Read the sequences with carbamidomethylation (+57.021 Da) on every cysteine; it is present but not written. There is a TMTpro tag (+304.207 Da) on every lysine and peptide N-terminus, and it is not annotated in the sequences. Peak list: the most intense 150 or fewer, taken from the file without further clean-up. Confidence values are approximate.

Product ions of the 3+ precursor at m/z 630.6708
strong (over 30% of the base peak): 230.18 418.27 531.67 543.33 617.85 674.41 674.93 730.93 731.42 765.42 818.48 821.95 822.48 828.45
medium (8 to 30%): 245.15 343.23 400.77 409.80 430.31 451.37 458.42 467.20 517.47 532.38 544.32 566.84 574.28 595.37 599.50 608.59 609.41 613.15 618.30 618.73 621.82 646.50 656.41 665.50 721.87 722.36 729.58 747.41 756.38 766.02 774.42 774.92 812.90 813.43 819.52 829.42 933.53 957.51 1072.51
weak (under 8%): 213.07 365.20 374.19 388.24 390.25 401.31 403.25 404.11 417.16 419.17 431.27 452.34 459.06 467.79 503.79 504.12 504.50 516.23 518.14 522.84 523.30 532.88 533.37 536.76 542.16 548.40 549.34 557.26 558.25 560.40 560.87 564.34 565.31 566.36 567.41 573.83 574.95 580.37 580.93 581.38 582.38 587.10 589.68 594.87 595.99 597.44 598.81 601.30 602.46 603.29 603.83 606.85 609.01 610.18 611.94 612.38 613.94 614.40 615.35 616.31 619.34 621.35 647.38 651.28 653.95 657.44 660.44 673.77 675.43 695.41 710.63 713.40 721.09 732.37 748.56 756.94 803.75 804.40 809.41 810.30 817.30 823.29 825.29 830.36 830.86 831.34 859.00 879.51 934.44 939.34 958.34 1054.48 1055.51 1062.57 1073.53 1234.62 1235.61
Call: ILDTADEN[Deamidated]GLLSLPN
Confidence: 0.95
Molecular formula: C76[13C]7H137N17[15N]2O30 | Theoretical neutral mass: 1888.9954 Da | Precursor mass error: -2.6 ppm | Explained intensity: 51% | Backbone bonds with an ion: 12 of 14 | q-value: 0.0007 | Order not shown by the fragments: L2-D3, P14-N15
Annotated peaks:
* 230.18 = y(2)
* 343.23 = y(3)
* 418.27 = b(1)
* 419.17 = b(1) 13C
* 430.31 = y(4)
* 431.27 = y(4) 13C
* 531.67 = b(7)++
* 543.33 = y(5)
* 544.32 = y(5) 13C
* 617.85 = b(9)++
* 646.50 = b(3)
* 647.38 = b(3) 13C
* 656.41 = y(6)
* 657.44 = y(6) 13C
* 665.50 = b(10)-H2O++
* 674.41 = b(10)++
* 713.40 = y(7)
* 721.87 = b(11)-H2O++
* 730.93 = b(11)++
* 747.41 = b(4)
* 748.56 = b(4) 13C
* 765.42 = b(12)-H2O++
* 774.42 = b(12)++
* 818.48 = b(5)
* 819.52 = b(5) 13C
* 821.95 = b(13)-H2O++
* 828.45 = y(8)
* 829.42 = y(8) 13C
* 933.53 = b(6)
* 934.44 = b(6) 13C
* 957.51 = y(9)
* 958.34 = y(9) 13C
* 1062.57 = b(7)
* 1072.51 = y(10)
* 1073.53 = y(10) 13C
* 1234.62 = b(9)
* 1235.61 = b(9) 13C

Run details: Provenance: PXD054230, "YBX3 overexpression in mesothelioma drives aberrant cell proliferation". Sample from Homo sapiens. Peptides were generated by digestion with trypsin. Fragmentation by CID; spectra measured on Orbitrap Fusion Lumos. Fragment masses are of low resolution, good to about 0.5 m/z.